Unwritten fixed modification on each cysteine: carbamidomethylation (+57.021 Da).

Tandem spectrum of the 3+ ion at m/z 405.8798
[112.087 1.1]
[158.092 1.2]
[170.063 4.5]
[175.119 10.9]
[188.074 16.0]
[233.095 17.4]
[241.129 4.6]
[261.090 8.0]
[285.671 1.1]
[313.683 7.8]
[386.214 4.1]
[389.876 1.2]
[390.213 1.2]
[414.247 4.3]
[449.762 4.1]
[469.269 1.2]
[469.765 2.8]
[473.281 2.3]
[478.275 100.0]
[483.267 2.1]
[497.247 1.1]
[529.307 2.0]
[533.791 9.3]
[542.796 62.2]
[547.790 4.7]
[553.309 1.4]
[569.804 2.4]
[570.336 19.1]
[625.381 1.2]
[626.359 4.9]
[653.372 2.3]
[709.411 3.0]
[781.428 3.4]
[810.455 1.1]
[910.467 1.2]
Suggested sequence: MEGATRPGLQR 0.99
Calculated mass: 1214.6190 Da | Precursor error: -1.2 ppm | Explained intensity: 81% | Protein: S-geranylgeranyl-glutathione receptor P2RY8 (P2RY8, Q86VZ1) | Position in protein: 344-354 | Species: Homo sapiens | Observed mass: 1214.618 Da | Order not shown by the fragments: T5-R6, G8-Q10
Labelled peaks: 175.119 y1; 473.281 y4; 570.336 y5; 285.671 y5 2+; 414.247 y7 2+; 449.762 y8 2+; 478.275 y9 2+; 542.796 y10 2+; 261.090 b2; 158.092 y1-NH3; 553.309 y5-NH3; 709.411 y6-NH3; 810.455 y7-NH3; 469.269 y9-H2O 2+; 469.765 y9-NH3 2+; 533.791 y10-H2O 2+; 233.095 a2; 386.214 internal-GATR; 112.087 immonium R-NH3

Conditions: Organism: Homo sapiens. Ion dissociation was performed by HCD.